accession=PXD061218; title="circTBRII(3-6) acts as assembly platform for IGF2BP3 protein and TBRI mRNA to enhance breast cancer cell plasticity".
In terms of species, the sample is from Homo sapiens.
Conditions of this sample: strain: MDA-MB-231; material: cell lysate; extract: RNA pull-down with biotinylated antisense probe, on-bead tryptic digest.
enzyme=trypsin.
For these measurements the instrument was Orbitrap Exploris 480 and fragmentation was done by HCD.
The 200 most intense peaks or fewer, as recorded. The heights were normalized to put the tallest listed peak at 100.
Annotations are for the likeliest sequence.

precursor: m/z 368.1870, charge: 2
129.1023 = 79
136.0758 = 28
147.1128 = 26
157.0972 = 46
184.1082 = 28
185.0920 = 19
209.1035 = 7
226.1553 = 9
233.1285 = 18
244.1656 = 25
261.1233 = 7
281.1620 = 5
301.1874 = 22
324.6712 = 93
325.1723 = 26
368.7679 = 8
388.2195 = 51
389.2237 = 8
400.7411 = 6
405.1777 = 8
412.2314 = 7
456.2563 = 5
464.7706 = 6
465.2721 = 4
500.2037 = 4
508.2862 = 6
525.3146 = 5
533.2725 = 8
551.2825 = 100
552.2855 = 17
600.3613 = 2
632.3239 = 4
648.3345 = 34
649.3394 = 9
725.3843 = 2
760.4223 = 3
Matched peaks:
mz,ion
551.2825,y5
324.6712,y6²⁺
129.1023,y1-H2O
388.2195,y4
157.0972,a2
648.3345,y6
136.0758,Y immonium
325.1723,y6²⁺ iso1
147.1128,y1
244.1656,y2
301.1874,y3
185.0920,b2
233.1285,internal PY-CO
552.2855,y5 iso1
649.3394,y6 iso1
226.1553,y2-H2O
405.1777,internal PYSG
533.2725,y5-H2O
389.2237,y4 iso1
261.1233,internal PY
Ranked matches:
  SPYSGPK, 99%
Modified residues: none
Chemical formula: C33H50N8O11
Monoisotopic mass: 734.3599 Da
Share of listed intensity explained: 86%
Taxon: Homo sapiens
Neutral mass: 734.359 Da